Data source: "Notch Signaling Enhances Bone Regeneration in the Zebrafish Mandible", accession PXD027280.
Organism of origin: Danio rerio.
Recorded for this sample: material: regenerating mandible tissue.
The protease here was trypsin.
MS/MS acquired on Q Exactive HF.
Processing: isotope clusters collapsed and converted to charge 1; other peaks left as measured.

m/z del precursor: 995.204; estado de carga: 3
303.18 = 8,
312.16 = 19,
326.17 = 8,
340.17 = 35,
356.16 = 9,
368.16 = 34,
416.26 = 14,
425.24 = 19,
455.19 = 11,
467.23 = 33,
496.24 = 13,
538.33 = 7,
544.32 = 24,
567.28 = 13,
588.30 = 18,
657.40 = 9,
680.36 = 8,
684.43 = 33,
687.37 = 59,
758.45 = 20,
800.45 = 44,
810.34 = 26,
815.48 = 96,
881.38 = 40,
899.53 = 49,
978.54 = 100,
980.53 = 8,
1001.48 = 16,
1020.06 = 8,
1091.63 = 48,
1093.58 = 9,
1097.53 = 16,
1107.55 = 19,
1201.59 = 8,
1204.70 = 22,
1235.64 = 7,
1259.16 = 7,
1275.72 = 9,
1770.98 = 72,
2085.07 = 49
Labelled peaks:
  303.18 y2 +QR
  416.26 y3 +L
  544.32 y4 +Q
  657.40 y5 +L
  758.45 y6 +T
  815.48 y7 +G
  978.54 y8 +Y
  1091.63 y9 +L
  1204.70 y10 +L
  1770.98 y16
  2085.07 y19 +PGC[Carbamidomethyl]
  800.45 b7
  899.53 b8 +V
  312.16 internal-PVD
  425.24 internal-PVDI
  496.24 internal-PPTAE
  567.28 internal-PPTAEA
  687.37 internal-PVDIYV
Suggested sequence: IVPVDIYVPGC[Carbamidomethyl]PPTAEALLYGTLQLQR
How sure: good
Mods: carbamidomethylation on C11 | Elemental formula: C137H219N33O39S | Calculated monoisotopic mass: 2982.5889 Da | Explained intensity: 65% | Bond coverage: 12 of 26 | Protein match: NADH dehydrogenase [ubiquinone] iron-sulfur protein 7, mitochondrial (ndufs7, F1QHE9) | Location: 177-203 | Residues the ladder does not order: I1-Y7, P9-C11, P12-A17, Q26-R27